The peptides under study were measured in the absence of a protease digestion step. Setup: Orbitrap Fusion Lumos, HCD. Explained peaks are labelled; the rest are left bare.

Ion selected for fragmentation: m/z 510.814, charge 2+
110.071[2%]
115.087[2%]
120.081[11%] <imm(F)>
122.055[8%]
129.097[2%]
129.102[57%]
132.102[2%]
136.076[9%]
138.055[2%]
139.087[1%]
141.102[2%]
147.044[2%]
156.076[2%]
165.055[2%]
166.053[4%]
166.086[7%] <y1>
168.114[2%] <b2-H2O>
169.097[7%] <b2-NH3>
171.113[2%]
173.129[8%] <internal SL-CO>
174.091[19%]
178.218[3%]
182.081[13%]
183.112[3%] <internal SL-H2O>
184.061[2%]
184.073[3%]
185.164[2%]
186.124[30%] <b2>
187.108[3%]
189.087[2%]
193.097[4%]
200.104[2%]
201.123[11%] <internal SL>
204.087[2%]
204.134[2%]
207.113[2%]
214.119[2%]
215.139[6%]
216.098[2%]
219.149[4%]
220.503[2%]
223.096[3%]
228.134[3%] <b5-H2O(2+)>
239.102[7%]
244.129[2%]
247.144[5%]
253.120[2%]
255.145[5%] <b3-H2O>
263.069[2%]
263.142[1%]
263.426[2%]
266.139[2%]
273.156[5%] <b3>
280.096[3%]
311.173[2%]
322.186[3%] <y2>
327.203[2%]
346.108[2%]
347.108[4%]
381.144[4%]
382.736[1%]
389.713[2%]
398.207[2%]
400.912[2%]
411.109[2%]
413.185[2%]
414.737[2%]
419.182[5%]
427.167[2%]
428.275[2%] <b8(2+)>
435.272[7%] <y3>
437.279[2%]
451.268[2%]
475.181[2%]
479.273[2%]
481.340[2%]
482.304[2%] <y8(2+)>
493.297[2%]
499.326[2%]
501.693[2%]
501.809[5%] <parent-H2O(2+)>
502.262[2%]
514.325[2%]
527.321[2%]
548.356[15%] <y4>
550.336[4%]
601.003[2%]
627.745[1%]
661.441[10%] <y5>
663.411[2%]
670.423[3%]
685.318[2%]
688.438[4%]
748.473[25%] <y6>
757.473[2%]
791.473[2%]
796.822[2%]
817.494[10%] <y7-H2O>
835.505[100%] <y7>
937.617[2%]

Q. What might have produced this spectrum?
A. GKSSLLLRF - 99%

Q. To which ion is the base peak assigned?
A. That's y7 at m/z 835.505, in other words the last 7 residues (SSLLLRF), charge 1+.

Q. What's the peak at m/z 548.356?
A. m/z 548.356 represents y4, namely the last 4 residues (LLRF), charge 1+.